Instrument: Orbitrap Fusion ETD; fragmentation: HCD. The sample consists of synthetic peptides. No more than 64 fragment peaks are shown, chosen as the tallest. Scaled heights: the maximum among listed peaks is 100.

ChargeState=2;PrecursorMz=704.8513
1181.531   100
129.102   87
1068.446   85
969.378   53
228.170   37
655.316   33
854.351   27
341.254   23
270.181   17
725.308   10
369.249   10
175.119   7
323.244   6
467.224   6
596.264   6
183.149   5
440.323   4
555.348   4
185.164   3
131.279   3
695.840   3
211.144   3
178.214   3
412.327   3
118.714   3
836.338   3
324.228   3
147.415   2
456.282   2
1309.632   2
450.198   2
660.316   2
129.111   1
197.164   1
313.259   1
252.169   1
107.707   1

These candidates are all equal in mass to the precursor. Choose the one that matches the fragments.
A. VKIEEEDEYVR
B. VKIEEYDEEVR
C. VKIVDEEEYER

C
Ion matches (b and y): 7 for A, 7 for B and 14 for C.

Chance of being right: 99%
Labelled peaks:
* 175.119 = y1
* 467.224 = y3
* 596.264 = y4
* 725.308 = y5
* 854.351 = y6
* 969.378 = y7
* 1068.446 = y8
* 1181.531 = y9
* 1309.632 = y10
* 655.316 = y10^2
* 228.170 = b2
* 341.254 = b3
* 440.323 = b4
* 555.348 = b5
* 450.198 = y3-17
* 836.338 = y6-18
* 211.144 = b2-17
* 323.244 = b3-18
* 324.228 = b3-17
* 313.259 = a3
* 412.327 = a4
* 695.840 = parent-18^2
* 456.282 = internal-KIVD
* 129.111 = immonium R